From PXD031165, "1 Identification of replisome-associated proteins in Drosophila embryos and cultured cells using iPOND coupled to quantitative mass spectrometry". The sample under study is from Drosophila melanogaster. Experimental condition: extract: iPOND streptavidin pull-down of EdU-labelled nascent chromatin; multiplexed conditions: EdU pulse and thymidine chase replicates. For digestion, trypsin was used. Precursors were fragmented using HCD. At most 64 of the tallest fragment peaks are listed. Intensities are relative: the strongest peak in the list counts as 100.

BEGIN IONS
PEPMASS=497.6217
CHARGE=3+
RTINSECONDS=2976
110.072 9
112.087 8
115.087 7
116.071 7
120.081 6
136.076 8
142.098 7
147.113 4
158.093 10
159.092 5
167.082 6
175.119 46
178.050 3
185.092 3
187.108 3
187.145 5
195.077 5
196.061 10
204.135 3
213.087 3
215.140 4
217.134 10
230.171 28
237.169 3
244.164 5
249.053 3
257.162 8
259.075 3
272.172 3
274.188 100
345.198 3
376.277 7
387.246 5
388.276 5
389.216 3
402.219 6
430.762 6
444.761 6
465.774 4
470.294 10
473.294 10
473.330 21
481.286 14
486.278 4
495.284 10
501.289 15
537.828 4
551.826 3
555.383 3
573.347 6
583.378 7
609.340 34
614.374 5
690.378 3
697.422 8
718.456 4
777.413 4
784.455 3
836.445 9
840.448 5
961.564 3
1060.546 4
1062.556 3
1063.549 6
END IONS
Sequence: (+229.16)-TRLNSSTLDVR (near certain)
Mods: a TMT 6/10/11-plex tag on the N-terminus | Formula: C59[13C]4H112N19[15N]O21 | Precursor mass error: +1.2 ppm | Bonds covered: 8 of 10 | From protein: Protein slender lobes (sle, Q8INM3) | Residues: 42-52 | Protein's organism: Drosophila melanogaster | Measured neutral mass: 1489.843 Da
Labelled peaks:
* 274.188 = y(2)
* 175.119 = y(1)
* 609.340 = b(9)^2+
* 230.171 = tag ion
* 158.093 = y(1)-NH3
* 470.294 = b(2)-NH3
* 495.284 = b(7)^2+
* 257.162 = y(2)-NH3
* 112.087 = R-NH3 immonium
* 697.422 = b(4)-NH3
* 583.378 = b(3)-NH3
* 444.761 = b(6)^2+
* 244.164 = b(2)^2+
* 187.145 = TL-CO internal
* 486.278 = b(7)-H2O^2+
* 215.140 = TL internal
* 777.413 = y(7)
* 389.216 = y(3)
* 784.455 = b(5)-NH3
* 551.826 = b(8)^2+
* 690.378 = y(6)